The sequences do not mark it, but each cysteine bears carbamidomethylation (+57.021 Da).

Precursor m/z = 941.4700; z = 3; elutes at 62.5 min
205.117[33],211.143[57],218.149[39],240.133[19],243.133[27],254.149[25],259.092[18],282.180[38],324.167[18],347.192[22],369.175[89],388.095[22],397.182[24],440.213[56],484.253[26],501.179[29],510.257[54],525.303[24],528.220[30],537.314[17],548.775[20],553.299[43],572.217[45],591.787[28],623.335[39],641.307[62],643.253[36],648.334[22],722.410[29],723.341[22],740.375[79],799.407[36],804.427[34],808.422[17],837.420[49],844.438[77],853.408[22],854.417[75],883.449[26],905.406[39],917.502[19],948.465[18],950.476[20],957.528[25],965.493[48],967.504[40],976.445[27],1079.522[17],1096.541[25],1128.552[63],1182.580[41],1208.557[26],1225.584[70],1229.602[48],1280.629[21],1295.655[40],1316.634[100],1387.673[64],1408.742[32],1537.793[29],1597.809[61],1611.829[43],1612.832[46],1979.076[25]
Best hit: NPNAMLVNLEEPLASTYQDVLYEAK (near certain, 98%)
Modifications: none | Molecular formula: C125H196N30O42S | Error: +1.3 ppm | Matched intensity: 52% | Source protein: Ras GTPase-activating-like protein IQGAP1 (IQGAP1, A0A8C0RAA7) | Protein positions: 242-266 | Measured neutral mass: 2821.388 Da | Order taken from the database: N1-A4, P12-L13, Q18-D19, A24-K25
Interpreted peaks:
205.117[33] [none],211.143[57] [int PL],218.149[39] [y2],240.133[19] [none],243.133[27] [int LE],254.149[25] [none],259.092[18] [int EE],282.180[38] [int PLA],324.167[18] [none],347.192[22] [y3],369.175[89] [none],388.095[22] [none],397.182[24] [b4],440.213[56] [none],484.253[26] [none],501.179[29] [none],510.257[54] [y4],525.303[24] [none],528.220[30] [b5],537.314[17] [none],548.775[20] [none],553.299[43] [none],572.217[45] [none],591.787[28] [none],623.335[39] [y5],641.307[62] [b6],643.253[36] [none],648.334[22] [none],722.410[29] [y6],723.341[22] [b7-NH3],740.375[79] [b7],799.407[36] [y14(2+)],804.427[34] [none],808.422[17] [none],837.420[49] [none],844.438[77] [none],853.408[22] [none],854.417[75] [b8],883.449[26] [none],905.406[39] [none],917.502[19] [none],948.465[18] [y8-NH3],950.476[20] [b9-NH3],957.528[25] [none],965.493[48] [y8],967.504[40] [b9],976.445[27] [none],1079.522[17] [b10-NH3],1096.541[25] [b10],1128.552[63] [y9],1182.580[41] [none],1208.557[26] [b11-NH3],1225.584[70] [b11],1229.602[48] [y10],1280.629[21] [none],1295.655[40] [none],1316.634[100] [y11],1387.673[64] [y12],1408.742[32] [none],1537.793[29] [none],1597.809[61] [y14],1611.829[43] [none],1612.832[46] [none],1979.076[25] [none]

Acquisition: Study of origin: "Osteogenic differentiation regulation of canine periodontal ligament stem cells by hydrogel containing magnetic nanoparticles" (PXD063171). Derived from Canis lupus lupus. Experimental condition: material: periodontal ligament stem cells. The digesting enzyme was trypsin. Analysis was carried out on Q Exactive.